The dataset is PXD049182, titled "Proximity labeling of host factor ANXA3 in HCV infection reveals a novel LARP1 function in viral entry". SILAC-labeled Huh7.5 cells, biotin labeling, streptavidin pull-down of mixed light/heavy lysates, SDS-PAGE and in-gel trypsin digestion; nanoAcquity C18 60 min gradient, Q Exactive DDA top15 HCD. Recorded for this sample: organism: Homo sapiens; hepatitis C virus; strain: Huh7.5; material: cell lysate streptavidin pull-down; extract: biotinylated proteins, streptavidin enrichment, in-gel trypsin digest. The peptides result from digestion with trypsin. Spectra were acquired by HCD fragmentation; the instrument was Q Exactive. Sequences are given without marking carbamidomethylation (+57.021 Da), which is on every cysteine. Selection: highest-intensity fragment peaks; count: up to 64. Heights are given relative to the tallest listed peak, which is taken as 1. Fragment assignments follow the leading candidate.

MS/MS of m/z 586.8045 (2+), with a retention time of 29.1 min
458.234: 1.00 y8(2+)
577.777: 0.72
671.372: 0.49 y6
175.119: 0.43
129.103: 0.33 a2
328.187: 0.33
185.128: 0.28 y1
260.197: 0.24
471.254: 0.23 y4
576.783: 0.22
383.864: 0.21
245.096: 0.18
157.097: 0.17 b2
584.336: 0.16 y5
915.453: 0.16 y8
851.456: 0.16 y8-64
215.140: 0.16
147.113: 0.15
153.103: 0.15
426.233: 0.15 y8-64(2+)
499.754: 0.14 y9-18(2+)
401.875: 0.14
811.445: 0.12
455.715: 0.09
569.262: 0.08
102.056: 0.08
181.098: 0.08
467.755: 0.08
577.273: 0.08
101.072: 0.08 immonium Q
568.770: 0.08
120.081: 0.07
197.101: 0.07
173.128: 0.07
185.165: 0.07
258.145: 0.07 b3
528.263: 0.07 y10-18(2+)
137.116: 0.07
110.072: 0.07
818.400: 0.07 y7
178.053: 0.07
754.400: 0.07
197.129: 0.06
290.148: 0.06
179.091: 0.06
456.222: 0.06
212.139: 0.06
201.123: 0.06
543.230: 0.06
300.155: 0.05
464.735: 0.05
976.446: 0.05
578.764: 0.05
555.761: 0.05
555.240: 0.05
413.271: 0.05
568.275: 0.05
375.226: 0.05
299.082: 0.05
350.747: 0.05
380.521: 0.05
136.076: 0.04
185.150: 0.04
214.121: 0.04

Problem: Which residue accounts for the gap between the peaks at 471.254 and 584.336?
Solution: The gap equals 113.082 and corresponds to leucine or isoleucine (L/I), which has a residue mass of 113.084.

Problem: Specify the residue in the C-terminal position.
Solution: The residue is arginine (R).

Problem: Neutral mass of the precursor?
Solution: 1171.594 Da, from (m/z − 1.00728) × 2.

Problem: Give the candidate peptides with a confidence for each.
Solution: VGTPM[+15.9949]SLTGQR[+10.0083] (confident)

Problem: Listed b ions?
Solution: b2 and b3.

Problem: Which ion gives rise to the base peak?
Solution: mz=458.234; ion=y8(2+); description=the last 8 residues (PMSLTGQR), charge 2+